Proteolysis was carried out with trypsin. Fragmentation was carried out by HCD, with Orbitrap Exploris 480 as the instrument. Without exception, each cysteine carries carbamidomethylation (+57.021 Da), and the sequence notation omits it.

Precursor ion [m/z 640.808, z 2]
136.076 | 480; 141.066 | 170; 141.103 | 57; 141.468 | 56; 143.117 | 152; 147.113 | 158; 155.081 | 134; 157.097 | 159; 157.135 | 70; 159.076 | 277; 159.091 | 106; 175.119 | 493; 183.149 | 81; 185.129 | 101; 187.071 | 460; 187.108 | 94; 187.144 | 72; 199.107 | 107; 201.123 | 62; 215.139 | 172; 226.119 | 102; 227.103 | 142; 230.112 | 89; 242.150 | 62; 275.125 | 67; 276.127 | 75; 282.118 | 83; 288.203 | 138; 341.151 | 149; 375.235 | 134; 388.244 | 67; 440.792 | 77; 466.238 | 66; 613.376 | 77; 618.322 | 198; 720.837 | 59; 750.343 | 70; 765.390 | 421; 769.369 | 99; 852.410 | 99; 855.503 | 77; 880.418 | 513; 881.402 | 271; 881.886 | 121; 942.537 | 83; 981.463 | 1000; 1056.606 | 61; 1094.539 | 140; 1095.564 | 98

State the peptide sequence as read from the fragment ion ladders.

Precursor (2+) at m/z 640.808: neutral mass 1279.601 Da.

y series, read from the C-terminus, beginning at water plus a proton (19.018):
y1 175.119: +156.101 = R
y2 288.203: +113.084 = L/I
y3 375.235: +87.032 = S
y5 618.322: +243.087 = a gap consistent with D + Q, or E + N, or G + W
y6 765.390: +147.068 = F
y7 880.418: +115.028 = D
y8 981.463: +101.045 = T
y9 1094.539: +113.076 = L/I
Going from the last y ion to the whole peptide (MH+): 186.07 = a gap consistent with W, or A + D, or E + G

These steps get as far as [186.07]LTDF[243.087]SLR, leaving the gaps open. Each L may be isoleucine.

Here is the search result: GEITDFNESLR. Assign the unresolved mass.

The gap of 186.07 is GE, calculated 186.064.
The gap of 243.087 is NE, calculated 243.086.
Peptide mass: 1279.604 Da (calculated).

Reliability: 0.99
Fragment annotation: 981.463 is y8, 880.418 is y7, 175.119 is y1, 187.071 is b2, 765.390 is y6, 159.076 is a2, 618.322 is y5, 215.139 is int(IT), 1094.539 is y9, 288.203 is y2, 375.235 is y3, 187.144 is int(IT-CO), 201.123 is int(SL)